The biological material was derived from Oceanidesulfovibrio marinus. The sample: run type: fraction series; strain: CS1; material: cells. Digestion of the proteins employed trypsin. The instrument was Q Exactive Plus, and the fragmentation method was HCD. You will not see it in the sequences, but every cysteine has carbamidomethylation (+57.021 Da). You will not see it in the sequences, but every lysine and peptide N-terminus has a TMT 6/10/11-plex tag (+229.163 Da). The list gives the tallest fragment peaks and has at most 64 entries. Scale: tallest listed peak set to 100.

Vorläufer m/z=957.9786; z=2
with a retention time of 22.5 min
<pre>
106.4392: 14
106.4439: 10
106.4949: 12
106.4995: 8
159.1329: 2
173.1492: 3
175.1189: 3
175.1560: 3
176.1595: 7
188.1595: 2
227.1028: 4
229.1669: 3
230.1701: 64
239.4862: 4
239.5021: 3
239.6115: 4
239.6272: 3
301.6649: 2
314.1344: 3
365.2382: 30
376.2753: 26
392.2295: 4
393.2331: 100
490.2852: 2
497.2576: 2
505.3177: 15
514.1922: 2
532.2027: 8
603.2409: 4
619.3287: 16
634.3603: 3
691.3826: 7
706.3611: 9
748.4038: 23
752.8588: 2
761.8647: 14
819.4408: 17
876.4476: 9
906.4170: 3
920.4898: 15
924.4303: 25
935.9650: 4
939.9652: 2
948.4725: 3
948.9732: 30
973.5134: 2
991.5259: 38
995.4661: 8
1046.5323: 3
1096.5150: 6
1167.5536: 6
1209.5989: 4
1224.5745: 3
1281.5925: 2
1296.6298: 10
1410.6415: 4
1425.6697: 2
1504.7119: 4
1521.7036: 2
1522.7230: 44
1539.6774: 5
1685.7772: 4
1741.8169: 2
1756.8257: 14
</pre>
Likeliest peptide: YPESW(+31.99)ATAGGEEK [fairly high, 90%]
Modifications: dioxidation on W5
Monoisotopic mass: 1913.9413 Da
Error: +0.7 ppm
Explained intensity: 81%
Bond coverage: 12 of 12
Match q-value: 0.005
Neutral mass: 1913.943 Da
Stretches of unproven order: none
Matched peaks:
int PE	227.1028
tag ion	230.1701
int PES	314.1344
a1	365.2382
y1	376.2753
b1	393.2331
b2	490.2852
y2	505.3177
int PESW(+31.99)	532.2027
int PESW(+31.99)A	603.2409
b3	619.3287
y3	634.3603
y4	691.3826
b4	706.3611
y5	748.4038
y12-H2O²⁺	752.8588
y12²⁺	761.8647
y6	819.4408
b5-H2O	906.4170
y7	920.4898
b5	924.4303
precursor-H2O²⁺	948.9732
y8-H2O	973.5134
y8	991.5259
b6	995.4661
b7	1096.5150
b8	1167.5536
y9	1209.5989
b9	1224.5745
b10	1281.5925
y10	1296.6298
b11	1410.6415
y11	1425.6697
y12-H2O	1504.7119
y12	1522.7230
b12	1539.6774